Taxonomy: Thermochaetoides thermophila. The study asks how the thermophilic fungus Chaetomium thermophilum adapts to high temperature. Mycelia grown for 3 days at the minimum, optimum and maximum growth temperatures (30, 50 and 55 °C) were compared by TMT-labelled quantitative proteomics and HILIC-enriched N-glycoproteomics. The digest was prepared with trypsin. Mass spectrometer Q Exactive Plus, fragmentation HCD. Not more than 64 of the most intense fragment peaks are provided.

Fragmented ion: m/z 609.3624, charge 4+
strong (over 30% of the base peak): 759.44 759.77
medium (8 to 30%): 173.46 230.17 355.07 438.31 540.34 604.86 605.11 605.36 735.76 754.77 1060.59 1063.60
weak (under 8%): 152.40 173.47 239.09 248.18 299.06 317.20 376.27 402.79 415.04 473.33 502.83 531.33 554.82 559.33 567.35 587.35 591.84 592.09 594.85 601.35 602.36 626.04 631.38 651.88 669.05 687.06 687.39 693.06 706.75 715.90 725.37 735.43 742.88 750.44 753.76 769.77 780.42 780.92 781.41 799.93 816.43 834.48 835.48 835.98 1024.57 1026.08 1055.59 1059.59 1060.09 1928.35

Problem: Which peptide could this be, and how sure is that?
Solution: [TMT6plex]-SIEQEK[TMT6plex]QEEAAK[TMT6plex]K[TMT6plex]
ID confidence: 0.99

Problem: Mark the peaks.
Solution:
376.27: y1
402.79: y3++
438.31: y4++
502.83: y5++
567.35: y6++
631.38: y7++
540.34: y8+++
626.04: y10+++
669.05: y11+++
706.75: y12+++
317.20: b1
559.33: b3
687.39: b4
816.43: b5
587.35: b6++
715.90: b8++
780.42: b9++
687.06: b12+++
531.33: a3
604.86: parent-H2O++++
605.11: parent-NH3++++
230.17: cleaved tag
605.36: parent-NH3++++ isotope

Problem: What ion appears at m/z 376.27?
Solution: m/z 376.27 is due to y1, that is, the last residue (K), charge 1+.

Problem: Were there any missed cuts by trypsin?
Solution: Yes, 2: after K6 and K12.

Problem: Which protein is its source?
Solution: Proteasome subunit alpha type (CTHT_0069850, G0SHF6, Chaetomium thermophilum), residues 233 to 245.

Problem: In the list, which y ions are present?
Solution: y1, y3, y4, y5, y6, y7, y8, y10, y11 and y12.